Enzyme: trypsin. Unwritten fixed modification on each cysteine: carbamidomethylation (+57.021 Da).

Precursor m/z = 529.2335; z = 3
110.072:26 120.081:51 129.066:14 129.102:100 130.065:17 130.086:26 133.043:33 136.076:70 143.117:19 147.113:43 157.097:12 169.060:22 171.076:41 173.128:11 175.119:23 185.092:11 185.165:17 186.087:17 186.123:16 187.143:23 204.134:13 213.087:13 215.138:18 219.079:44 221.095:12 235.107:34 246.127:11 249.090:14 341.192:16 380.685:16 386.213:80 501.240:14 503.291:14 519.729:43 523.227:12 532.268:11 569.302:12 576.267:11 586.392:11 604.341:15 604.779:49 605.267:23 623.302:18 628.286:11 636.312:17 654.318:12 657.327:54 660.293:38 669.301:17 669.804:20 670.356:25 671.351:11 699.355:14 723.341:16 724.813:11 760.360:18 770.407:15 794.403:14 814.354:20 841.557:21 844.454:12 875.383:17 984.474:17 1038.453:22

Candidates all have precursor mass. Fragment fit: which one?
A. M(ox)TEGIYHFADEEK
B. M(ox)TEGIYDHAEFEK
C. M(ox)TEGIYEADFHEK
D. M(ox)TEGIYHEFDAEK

Answer: B
Counting the matched b and y ions gives 8 for A, 11 for B, 8 for C and 8 for D.

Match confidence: high, 99%
Marked peaks:
147.113 y1 +K
623.302 y5
760.360 y6 +H
380.685 y6 2+
875.383 y7 +D
1038.453 y8 +Y
519.729 y8 2+
576.267 y9 2+ +I
604.779 y10 2+ +G
669.301 y11 2+ +E
249.090 b2 +M(ox)T
129.102 y1-H2O
130.086 y1-NH3
660.293 y11-H2O 2+
185.092 b2-CH4SO
221.095 a2
523.227 precursor-H2O 3+
110.072 immonium H
120.081 immonium F
136.076 immonium Y
669.804 y11 2+ M+1
Probable co-eluting peptide: SHTAGSLCIGVDPNR (3+), giving y1 175.119, y3 386.213, y4 501.240, b7 654.318, y6 657.327, b8 814.354